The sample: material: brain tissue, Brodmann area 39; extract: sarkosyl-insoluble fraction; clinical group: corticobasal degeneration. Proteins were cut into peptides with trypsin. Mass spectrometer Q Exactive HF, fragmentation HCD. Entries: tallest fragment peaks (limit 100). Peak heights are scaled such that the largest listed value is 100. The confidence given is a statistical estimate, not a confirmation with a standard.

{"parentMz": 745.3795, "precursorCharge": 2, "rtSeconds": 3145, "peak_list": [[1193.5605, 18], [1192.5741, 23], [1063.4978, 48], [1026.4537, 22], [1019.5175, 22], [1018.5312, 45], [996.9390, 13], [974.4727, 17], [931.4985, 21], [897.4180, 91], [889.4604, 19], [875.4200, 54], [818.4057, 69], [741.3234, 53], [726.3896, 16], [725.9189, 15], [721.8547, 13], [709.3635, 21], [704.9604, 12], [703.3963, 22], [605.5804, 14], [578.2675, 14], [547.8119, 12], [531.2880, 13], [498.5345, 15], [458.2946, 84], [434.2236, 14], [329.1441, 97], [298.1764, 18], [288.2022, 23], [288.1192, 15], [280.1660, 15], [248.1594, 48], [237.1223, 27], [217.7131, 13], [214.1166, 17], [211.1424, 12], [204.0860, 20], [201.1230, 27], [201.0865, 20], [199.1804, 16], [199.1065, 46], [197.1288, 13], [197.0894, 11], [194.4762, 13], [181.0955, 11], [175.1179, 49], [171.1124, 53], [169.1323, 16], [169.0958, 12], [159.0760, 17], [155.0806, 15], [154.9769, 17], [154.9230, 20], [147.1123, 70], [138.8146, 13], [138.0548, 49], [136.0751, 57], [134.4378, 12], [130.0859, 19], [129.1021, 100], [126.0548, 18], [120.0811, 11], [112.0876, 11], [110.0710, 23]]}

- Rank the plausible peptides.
    TPVC(+71.04)SIDGSTPITK (0.99)

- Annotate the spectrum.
  - 147.1123: y1
- 248.1594: y2
- 458.2946: y4
- 703.3963: y7
- 818.4057: y8
- 931.4985: y9
- 1018.5312: y10
- 1192.5741: y11
- 199.1065: b2
- 298.1764: b3
- 129.1021: y1-H2O
- 130.0859: y1-NH3
- 181.0955: b2-H2O
- 280.1660: b3-H2O
- 171.1124: a2

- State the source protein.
  Reticulon-3 (RTN3, O95197), residues 387 to 400.

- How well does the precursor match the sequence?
  The computed m/z is 745.3820; the error is therefore -3.3 ppm.

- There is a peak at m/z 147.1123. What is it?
  mz=147.1123; ion=y1; description=the last residue (K), charge 1+

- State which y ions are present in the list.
  y1, y2, y4, y7, y8, y9, y10 and y11.